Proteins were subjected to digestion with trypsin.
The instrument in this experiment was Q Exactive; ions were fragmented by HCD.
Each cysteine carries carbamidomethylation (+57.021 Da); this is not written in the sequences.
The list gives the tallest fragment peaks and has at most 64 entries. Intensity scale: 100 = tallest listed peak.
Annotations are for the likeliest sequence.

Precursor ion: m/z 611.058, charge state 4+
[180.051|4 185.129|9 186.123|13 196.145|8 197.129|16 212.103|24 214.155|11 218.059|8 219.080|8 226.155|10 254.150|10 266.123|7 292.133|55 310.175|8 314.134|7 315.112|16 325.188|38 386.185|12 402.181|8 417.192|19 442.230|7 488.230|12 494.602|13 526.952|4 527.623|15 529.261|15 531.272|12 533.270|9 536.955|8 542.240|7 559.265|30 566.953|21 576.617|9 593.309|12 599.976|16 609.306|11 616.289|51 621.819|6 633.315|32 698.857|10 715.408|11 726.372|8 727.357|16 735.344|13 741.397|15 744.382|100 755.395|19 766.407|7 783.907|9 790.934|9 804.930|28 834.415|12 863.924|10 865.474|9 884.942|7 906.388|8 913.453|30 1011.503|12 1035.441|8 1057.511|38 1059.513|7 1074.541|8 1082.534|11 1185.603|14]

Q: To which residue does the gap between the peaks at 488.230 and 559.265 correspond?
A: The spacing comes out at 71.035. That corresponds to alanine (A), residue mass 71.037.

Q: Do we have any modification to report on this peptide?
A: No, nothing to report.

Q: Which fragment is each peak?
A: 744.382 b(7), 292.133 y(2), 616.289 b(6), 1057.511 b(10), 325.188 internal-PNL, 633.315 b(12)-17^2, 559.265 b(5), 913.453 b(17)^2, 804.930 b(15)^2, 212.103 internal-PN, 417.192 b(3), 755.395 b(14)^2, 315.112 internal-CGP, 727.357 b(7)-17, 197.129 internal-PV, 529.261 b(10)^2, 1185.603 b(11), 186.123 internal-GK, 488.230 b(4), 593.309 b(11)^2, 531.272 a(5), 609.306 b(17)^3, 226.155 internal-KP, 254.150 internal-GPV, 698.857 b(13)^2, 218.059 internal-CG, 536.955 b(15)^3, 726.372 b(7)-18, 402.181 y(3)-18, 442.230 internal-KPTD, 884.942 b(16)^2, 542.240 b(5)-17, 314.134 internal-PTD

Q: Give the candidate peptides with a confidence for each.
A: RMEAAGKPTDKPNLVCGPVQIC - 99%

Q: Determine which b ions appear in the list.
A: b3, b4, b5, b6, b7, b10, b11, b13, b14, b15, b16 and b17.

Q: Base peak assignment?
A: The m/z 744.382 peak is b(7), meaning the first 7 residues (RMEAAGK), charge 1+.

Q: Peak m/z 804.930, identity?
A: m/z: 804.930 | Ion: b(15)^2 | Description: the first 15 residues (RMEAAGKPTDKPNLV), charge 2+

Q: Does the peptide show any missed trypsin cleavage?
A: 1: after R1.